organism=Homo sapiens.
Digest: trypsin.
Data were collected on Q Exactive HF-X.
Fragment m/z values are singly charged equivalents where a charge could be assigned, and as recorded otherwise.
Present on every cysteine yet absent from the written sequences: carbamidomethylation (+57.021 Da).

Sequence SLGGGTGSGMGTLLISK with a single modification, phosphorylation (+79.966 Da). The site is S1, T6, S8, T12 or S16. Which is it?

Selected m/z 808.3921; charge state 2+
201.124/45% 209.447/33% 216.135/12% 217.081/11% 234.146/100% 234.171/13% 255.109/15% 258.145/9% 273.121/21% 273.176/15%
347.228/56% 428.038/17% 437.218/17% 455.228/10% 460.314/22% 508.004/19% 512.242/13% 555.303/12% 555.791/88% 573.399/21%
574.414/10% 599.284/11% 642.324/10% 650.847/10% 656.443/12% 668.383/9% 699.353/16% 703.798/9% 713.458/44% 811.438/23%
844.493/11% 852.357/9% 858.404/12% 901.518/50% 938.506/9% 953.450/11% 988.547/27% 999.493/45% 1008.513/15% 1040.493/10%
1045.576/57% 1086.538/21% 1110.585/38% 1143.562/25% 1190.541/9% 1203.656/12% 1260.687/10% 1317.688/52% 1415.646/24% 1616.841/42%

Modification at T12 explains y7 at 811.438 and y9 at 999.493; modification at S8 does not. T12, not S16, is consistent with y2 at 234.146, y3 at 347.228 and y4 at 460.314. T12 fits y7 at 811.438, y9 at 999.493 and y11 at 1143.562; the alternative, T6, fails to. It sits on T12: SLGGGTGSGMGT[+79.9663]LLISK.

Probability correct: 0.90
Close rivals: SLGGGTGSGMGT[+79.9663]LLLSK 0.10
Explained peaks, taking the likeliest candidate:
201.124  b2
216.135  y2-H2O
234.146  y2
258.145  b3
273.121  int(GGGT)
347.228  y3
455.228  b6-H2O
460.314  y4
512.242  b7-H2O
573.399  y5
599.284  b8-H2O
656.443  y6-H3PO4
713.458  y7-H3PO4
811.438  y7
844.493  y8-H3PO4
901.518  y9-H3PO4
988.547  y10-H3PO4
999.493  y9
1045.576  y11-H3PO4
1086.538  y10
1143.562  y11
1203.656  y13-H3PO4
1317.688  y15-H3PO4
1415.646  y15